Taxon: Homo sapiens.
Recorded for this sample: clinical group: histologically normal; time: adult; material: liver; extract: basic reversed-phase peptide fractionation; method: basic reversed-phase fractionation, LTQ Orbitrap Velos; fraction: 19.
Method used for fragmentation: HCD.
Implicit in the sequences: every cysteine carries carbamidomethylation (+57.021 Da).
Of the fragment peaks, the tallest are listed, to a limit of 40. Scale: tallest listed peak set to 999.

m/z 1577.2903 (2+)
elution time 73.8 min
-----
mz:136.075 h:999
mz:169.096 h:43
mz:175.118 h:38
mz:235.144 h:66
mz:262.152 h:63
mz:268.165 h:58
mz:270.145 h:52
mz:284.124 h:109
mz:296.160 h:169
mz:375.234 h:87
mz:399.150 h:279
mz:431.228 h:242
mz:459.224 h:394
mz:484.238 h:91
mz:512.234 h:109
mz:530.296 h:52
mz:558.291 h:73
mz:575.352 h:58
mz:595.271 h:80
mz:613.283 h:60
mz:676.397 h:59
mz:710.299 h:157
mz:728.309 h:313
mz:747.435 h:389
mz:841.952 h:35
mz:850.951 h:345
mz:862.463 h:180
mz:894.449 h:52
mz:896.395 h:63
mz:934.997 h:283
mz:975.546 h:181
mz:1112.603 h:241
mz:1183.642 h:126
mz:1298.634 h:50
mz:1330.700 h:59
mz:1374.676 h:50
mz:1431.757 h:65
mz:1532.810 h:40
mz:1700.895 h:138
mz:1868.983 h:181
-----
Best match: (-17.03)-QAIYVPADDLTDPAPATTFAHLDATTVLSR
Confidence in the match: almost certain
PTMs: cyclisation to pyroglutamate on the N-terminus
Chemical formula: C141H217N35O47
Calculated monoisotopic mass: 3152.5666 Da
Bonds covered: 18 of 29
Protein match: ATP synthase F(1) complex subunit beta, mitochondrial (ATP5F1B, P06576)
Precursor neutral mass: 3152.566 Da
Order not fixed by the main ion series: Q1-I3, P6-D12, P13-A14, P15-A16, T26-V27
Peak labels: y1 (175.118), y2 (262.152), y3 (375.234), y5 (575.352), y6 (676.397), y7 (747.435), y8 (862.463), y9 (975.546), y10 (1112.603), y11 (1183.642), y12 (1330.700), y13 (1431.757), y14 (1532.810), y16 (1700.895), y16^2 (850.951), y18 (1868.983), y18^2 (934.997), b3 (296.160), b4 (459.224), b5 (558.291), y16-18^2 (841.952), a3 (268.165), a4 (431.228), a5 (530.296), internal PA (169.096), internal PAT (270.145), internal PAD (284.124), internal PADD (399.150), internal PADDL (512.234), internal PADDLT (613.283), imm(Y) (136.075)